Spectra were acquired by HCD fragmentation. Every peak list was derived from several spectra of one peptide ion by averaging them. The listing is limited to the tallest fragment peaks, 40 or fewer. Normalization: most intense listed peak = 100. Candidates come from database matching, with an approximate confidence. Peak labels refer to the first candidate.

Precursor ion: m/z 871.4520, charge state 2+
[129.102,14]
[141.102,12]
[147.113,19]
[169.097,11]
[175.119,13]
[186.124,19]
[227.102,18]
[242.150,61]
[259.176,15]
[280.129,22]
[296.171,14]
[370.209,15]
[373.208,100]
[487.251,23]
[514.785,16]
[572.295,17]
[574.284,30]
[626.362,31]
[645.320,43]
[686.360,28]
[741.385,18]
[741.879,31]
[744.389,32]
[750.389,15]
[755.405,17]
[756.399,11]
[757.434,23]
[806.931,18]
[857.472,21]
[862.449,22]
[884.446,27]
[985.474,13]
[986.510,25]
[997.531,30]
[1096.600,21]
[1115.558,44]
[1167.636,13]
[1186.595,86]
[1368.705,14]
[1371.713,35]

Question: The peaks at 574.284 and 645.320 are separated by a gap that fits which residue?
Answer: The spacing comes out at 71.036. That corresponds to alanine (A), residue mass 71.037.

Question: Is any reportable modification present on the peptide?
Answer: Yes. Modification entry: carboxymethylation on K5.

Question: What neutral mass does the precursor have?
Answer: The calculation (m/z − 1.00728) × 2 returns 1740.889 Da.

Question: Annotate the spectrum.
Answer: y1 at 147.113, y3 at 373.208, y4 at 487.251, y5 at 574.284, y6 at 645.320, y7 at 744.389, y8 at 857.472, y9 at 986.510, y10 at 1115.558, y11 at 1186.595, b3 at 242.150, b4 at 370.209, y1-H2O at 129.102, y13-H2O++ at 741.879, precursor-H2O++ at 862.449, int PE at 227.102

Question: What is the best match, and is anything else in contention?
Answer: GAIQK[+58.0055]AEEIVASNPEK (99%)

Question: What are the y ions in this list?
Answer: y1, y3, y4, y5, y6, y7, y8, y9, y10 and y11.

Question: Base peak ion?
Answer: For m/z 373.208, the assignment is y3: the last 3 residues (PEK), charge 1+.

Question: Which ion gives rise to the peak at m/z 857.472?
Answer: At m/z 857.472 the ion is y8, which denotes the last 8 residues (IVASNPEK), charge 1+.